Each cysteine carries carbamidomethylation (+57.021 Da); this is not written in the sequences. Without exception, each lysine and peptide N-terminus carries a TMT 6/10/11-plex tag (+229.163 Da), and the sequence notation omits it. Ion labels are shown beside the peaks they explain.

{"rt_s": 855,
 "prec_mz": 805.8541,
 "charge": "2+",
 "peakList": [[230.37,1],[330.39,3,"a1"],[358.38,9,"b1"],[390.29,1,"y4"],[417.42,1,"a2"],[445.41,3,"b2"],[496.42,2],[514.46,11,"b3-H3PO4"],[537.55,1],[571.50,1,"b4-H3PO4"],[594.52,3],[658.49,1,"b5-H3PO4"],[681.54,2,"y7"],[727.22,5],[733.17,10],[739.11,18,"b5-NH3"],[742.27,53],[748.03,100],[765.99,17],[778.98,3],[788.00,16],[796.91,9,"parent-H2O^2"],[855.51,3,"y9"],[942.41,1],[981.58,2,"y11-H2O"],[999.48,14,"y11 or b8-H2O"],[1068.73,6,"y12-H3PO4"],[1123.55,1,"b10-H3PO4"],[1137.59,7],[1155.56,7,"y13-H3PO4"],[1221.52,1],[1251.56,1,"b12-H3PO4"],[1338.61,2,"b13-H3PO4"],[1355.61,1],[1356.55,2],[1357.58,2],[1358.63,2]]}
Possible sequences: {"QSS[+79.9663]GSSSSGFGASR": "95%"}
Modified residues: phosphorylation on S3; Theoretical neutral mass: 1609.6936 Da; Cleavages seen: 5 of 13; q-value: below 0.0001; From protein: ATP-dependent RNA helicase DDX3Y (DDX3Y, O15523); Organism: Homo sapiens; Measured neutral mass: 1609.694 Da; Order not shown by the fragments: S3-S5, S8-F10, G11-R14

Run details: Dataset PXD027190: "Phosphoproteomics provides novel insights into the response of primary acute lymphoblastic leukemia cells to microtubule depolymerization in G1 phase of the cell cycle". Species: Homo sapiens. Recorded for this sample: strain: ALL-5 primary acute lymphoblastic leukemia cells; material: cells (G1 phase, elutriated); health: acute lymphoblastic leukemia; medium: Iscove's Modified Dulbecco's Medium with supplements; extract: phosphopeptide enriched (TiO2 and Fe-NTA). Protease used: trypsin. Spectrometer: Orbitrap Fusion Lumos. The fragment scans are low resolution (about ±0.5 m/z).